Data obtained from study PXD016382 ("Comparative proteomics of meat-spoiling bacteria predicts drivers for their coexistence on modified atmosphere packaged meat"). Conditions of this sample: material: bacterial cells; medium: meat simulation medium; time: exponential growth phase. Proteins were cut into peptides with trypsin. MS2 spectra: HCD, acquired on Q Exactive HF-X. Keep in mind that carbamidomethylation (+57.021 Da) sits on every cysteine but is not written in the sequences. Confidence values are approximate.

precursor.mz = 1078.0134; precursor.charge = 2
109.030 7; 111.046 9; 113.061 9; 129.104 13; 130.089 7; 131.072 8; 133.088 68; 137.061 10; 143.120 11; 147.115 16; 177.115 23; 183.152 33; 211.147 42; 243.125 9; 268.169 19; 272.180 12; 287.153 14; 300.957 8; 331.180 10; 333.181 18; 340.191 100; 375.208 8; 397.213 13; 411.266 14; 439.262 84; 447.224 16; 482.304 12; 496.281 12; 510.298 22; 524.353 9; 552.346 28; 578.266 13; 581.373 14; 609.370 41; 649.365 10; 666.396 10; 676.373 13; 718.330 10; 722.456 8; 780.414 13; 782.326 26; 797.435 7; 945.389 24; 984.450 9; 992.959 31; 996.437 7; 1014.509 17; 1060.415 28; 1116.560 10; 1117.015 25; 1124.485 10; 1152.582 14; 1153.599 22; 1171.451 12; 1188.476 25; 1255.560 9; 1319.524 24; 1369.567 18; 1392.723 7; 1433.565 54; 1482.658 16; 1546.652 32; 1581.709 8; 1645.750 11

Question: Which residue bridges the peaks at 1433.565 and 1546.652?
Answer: A residue mass of 113.084, that of leucine or isoleucine (L/I), matches the observed gap of 113.087.

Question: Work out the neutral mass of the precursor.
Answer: Using (m/z − 1.00728) × 2, the mass is 2154.012 Da.

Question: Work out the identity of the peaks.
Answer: y1-H2O 129.104; y1-NH3 130.089; a2 143.120; y1 147.115; b3 268.169; y3 333.181; int(PLE) 340.191; int(PLEV) 439.262; y4 447.224; a5 482.304; b5 510.298; int(PLEVI) 552.346; y5 578.266; a6 581.373; b6 609.370; y7-CH4SO 718.330; b7 722.456; y7 782.326; y8 945.389; y17-NH3(2+) 984.450; y17(2+) 992.959; y9 1060.415; y10-CH4SO 1124.485; y10-NH3 1171.451; y10 1188.476; y11 1319.524; y12-CH4SO 1369.567; y12 1433.565; y13-CH4SO 1482.658; y13 1546.652

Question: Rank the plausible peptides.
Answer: GIPLEVINMQDYGM(+15.99)MNGEK - probable

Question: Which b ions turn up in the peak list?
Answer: b3, b5, b6 and b7.

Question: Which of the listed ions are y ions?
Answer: y1, y3, y4, y5, y7, y8, y9, y10, y11, y12, y13 and y17.

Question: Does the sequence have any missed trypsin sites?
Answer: None.

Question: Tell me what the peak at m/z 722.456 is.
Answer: The signal at m/z 722.456 corresponds to b7, namely the first 7 residues (GIPLEVI), charge 1+.